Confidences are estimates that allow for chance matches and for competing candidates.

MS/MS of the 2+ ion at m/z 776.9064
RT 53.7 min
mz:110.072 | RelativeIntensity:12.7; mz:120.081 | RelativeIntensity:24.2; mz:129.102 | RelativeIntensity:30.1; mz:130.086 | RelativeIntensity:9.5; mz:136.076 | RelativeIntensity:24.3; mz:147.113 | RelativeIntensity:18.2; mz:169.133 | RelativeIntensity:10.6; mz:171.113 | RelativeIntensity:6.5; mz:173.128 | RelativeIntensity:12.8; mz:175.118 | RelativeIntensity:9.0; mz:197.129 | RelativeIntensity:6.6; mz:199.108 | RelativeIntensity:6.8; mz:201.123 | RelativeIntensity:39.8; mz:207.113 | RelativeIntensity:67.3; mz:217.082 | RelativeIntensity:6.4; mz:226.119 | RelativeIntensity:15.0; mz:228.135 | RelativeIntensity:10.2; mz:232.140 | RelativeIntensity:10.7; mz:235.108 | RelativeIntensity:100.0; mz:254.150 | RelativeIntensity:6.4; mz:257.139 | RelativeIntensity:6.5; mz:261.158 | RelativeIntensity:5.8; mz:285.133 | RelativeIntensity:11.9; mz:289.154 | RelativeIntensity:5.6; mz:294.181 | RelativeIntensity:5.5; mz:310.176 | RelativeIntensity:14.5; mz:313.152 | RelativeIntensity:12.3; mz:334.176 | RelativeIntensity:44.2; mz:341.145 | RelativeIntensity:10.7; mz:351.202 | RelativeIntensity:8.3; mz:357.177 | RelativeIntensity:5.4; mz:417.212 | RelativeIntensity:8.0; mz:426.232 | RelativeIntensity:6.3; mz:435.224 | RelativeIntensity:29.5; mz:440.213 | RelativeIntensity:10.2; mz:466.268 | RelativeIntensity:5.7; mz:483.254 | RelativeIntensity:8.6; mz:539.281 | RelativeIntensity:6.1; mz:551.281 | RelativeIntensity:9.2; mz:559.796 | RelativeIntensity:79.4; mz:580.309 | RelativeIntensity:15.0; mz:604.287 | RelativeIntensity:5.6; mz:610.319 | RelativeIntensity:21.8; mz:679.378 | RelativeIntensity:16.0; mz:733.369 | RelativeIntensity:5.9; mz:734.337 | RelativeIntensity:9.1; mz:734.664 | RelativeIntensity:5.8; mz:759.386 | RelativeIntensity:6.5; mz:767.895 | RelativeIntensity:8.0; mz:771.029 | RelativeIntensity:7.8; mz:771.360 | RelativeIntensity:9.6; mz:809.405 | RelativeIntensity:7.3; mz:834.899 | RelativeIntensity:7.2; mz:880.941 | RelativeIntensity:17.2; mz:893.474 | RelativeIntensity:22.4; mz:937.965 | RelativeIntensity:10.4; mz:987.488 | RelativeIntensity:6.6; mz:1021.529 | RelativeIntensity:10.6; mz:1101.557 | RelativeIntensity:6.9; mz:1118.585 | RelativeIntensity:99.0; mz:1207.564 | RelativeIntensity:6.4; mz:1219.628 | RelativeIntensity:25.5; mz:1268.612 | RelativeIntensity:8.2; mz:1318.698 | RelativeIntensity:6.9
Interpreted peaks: {"Imm-F": 120.08, "y1-H2O": 129.10, "y1-NH3": 130.09, "Imm-Y": 136.08, "y1": 147.11, "int TP-CO": 171.11, "int VT-CO": 173.13, "int TP": 199.11, "int VT": 201.12, "a2": 207.11, "int PQ": 226.12, "b2": 235.11, "y2": 310.18, "b3": 334.18, "int PQD": 341.15, "b4-H2O": 417.21, "int VTPQ": 426.23, "b4": 435.22, "int PQDV": 440.21, "y4": 466.27, "int PQDVV": 539.28, "y10-NH3²⁺": 551.28, "y10²⁺": 559.80, "y5": 580.31, "y11²⁺": 610.32, "y6": 679.38, "precursor-H2O²⁺": 767.90, "y8": 893.47, "y9": 1021.53, "y10-NH3": 1101.56, "y10": 1118.59, "y11": 1219.63, "y12": 1318.70}
Plausible peptides:
1. SFVTPQDVVNGVYK: confident
Theoretical neutral mass: 1551.7933 Da; Backbone bonds with an ion: 10 of 13; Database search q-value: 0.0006; Source protein: Fimbrin (PSYICH_LOCUS4204, A0A9P0CKT6); Residues: 342-355; Organism: Psylliodes chrysocephalus; Residues whose order the peaks leave open: S1-F2, D7-V8, G11-V12

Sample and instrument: Sample: Psylliodes chrysocephalus. Conditions of this sample: material: whole body, adult females (pool of 4). Proteins were cut into peptides with trypsin. The mass spectrometer used was Q Exactive, with HCD as the fragmentation method.